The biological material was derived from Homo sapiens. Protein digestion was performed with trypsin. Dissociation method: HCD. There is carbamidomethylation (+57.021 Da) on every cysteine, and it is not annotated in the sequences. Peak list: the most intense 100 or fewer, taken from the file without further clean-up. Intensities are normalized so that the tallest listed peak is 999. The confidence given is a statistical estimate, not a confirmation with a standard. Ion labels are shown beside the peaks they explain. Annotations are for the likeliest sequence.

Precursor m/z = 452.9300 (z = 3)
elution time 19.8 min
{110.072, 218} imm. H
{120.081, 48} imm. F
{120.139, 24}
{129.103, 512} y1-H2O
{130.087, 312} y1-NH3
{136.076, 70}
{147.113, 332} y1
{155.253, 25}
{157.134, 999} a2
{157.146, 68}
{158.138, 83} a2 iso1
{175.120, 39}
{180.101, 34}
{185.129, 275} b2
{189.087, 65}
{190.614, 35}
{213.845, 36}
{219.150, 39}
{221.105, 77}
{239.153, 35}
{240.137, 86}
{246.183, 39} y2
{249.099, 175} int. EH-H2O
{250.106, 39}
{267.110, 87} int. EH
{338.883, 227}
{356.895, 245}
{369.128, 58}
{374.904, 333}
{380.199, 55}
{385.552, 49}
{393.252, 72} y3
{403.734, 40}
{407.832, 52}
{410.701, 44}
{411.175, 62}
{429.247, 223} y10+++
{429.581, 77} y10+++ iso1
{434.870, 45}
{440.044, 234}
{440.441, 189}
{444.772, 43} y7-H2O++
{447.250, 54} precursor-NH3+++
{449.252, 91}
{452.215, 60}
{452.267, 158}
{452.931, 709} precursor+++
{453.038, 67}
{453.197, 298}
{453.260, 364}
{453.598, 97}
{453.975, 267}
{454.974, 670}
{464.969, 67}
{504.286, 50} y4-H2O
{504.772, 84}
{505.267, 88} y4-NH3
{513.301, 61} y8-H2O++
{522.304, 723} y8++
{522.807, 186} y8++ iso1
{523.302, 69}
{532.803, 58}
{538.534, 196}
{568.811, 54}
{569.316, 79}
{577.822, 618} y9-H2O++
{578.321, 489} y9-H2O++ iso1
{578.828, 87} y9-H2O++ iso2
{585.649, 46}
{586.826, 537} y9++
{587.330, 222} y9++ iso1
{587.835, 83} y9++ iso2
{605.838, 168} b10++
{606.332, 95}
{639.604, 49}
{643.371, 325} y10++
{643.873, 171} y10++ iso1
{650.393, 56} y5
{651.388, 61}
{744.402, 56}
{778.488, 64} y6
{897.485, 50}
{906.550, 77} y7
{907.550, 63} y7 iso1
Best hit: ALEHQKKEFVK, probability 0.99
Mods: none; Chemical formula: C62H101N17O17; Calculated monoisotopic mass: 1355.7561 Da; Error: +8.9 ppm; Matched intensity: 61%; Cleavages seen: 9 of 10; From protein: Programmed cell death protein 10 (PDCD10, Q9BUL8); Residues: 159-169; Protein's organism: Homo sapiens; Neutral mass: 1355.768 Da